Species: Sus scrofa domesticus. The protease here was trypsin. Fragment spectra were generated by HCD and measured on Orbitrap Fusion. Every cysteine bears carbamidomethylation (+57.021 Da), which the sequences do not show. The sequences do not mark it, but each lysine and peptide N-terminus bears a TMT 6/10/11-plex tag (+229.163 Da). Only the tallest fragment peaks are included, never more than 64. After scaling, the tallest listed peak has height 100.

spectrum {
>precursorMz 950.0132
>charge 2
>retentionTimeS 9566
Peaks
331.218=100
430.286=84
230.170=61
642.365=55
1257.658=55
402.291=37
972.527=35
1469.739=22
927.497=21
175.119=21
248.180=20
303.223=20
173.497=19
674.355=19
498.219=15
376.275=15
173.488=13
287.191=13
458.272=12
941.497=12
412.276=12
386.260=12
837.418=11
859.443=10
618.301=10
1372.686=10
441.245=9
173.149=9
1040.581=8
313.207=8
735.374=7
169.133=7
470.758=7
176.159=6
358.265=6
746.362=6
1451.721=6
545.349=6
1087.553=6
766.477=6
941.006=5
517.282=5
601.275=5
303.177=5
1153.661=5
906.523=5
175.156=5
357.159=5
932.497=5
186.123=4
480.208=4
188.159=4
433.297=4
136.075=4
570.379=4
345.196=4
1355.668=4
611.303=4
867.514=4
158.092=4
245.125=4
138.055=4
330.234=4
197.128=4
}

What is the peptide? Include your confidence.
TVPN[Deamidated]GLDILQCPVSR
Reliability: firm
Lower-ranked matches: none found

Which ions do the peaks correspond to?
y1: 175.119
y4: 458.272
y5: 618.301
y6: 746.362
y7: 859.443
y8: 972.527
y9: 1087.553
y11: 1257.658
y12: 1372.686
y13: 1469.739
y13++: 735.374
b1: 331.218
b2: 430.286
b4: 642.365
b7: 927.497
b8: 1040.581
b9: 1153.661
y1-NH3: 158.092
y2-NH3: 245.125
y4-NH3: 441.245
y5-NH3: 601.275
y12-NH3: 1355.668
y13-H2O: 1451.721
b2-H2O: 412.276
a1: 303.223
a2: 402.291
p-H2O++: 941.006
p-NH3++: 941.497
VP-CO internal: 169.133
VP internal: 197.128
CPV internal: 357.159
PN[Deamidated]GLD internal: 498.219
PN[Deamidated]GLDI internal: 611.303
whole tag: 230.170

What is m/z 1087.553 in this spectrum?
m/z 1087.553 is labelled y9, which refers to the last 9 residues (DILQCPVSR), charge 1+.